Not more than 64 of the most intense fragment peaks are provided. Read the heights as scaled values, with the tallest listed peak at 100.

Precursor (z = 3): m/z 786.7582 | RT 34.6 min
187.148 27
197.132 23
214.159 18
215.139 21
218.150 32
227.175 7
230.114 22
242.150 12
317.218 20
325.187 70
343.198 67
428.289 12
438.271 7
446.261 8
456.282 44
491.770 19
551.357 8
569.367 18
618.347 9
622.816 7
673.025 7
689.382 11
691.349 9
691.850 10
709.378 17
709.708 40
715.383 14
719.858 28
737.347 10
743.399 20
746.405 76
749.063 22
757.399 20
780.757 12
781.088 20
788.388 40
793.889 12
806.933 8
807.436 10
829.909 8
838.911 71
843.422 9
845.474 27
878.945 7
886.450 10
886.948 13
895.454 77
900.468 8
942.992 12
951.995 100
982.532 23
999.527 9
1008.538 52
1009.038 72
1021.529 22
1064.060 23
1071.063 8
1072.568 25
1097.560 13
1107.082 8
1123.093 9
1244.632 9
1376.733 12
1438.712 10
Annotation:
214.159,internal QI-CO
215.139,b2+
218.150,y2+
227.175,internal IL
230.114,internal TQ
242.150,internal QI
317.218,y3+
325.187,b3-H2O+
343.198,b3+
428.289,a4+
438.271,b4-H2O+
446.261,y4+
456.282,b4+
491.770,y10++
551.357,b5-H2O+
569.367,b5+
618.347,y6+
622.816,y12++
689.382,y7+
691.349,y13++
691.850,y13++ isotope
715.383,y20+++
719.858,y14++
746.405,y8+
749.063,y21+++
757.399,b13++
780.757,precursor-H2O+++
781.088,precursor-NH3+++
788.388,y15++
806.933,b14++
807.436,b14++ isotope
829.909,y16-H2O++
838.911,y16++
845.474,y9+
886.450,y17-H2O++
886.948,y17-NH3++
895.454,y17++
942.992,y18-H2O++
951.995,y18++
982.532,y10+
999.527,y19-H2O++
1008.538,y19++
1009.038,y19++ isotope
1021.529,b19++
1064.060,y20-NH3++
1071.063,b20++
1072.568,y20++
1097.560,y11+
1123.093,y21++
1244.632,y12+
1376.733,b12+
1438.712,y14+
Potential peptides:
* LTQILLTHGHFDHVGATAEVAK: very strong, 99%
PTMs: none
Formula: C106H168N30O31
Calculated monoisotopic mass: 2357.2492 Da
Error: +1.5 ppm
Explained intensity: 87%
Species: Photorhabdus laumondii
Neutral mass: 2357.253 Da
Order not shown by the fragments: T17-A18, A21-K22

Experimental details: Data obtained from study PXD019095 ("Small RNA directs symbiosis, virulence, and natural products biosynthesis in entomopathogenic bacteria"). Sampled organism(s): Photorhabdus laumondii. For digestion, trypsin was used. Instrument for these spectra: Q Exactive.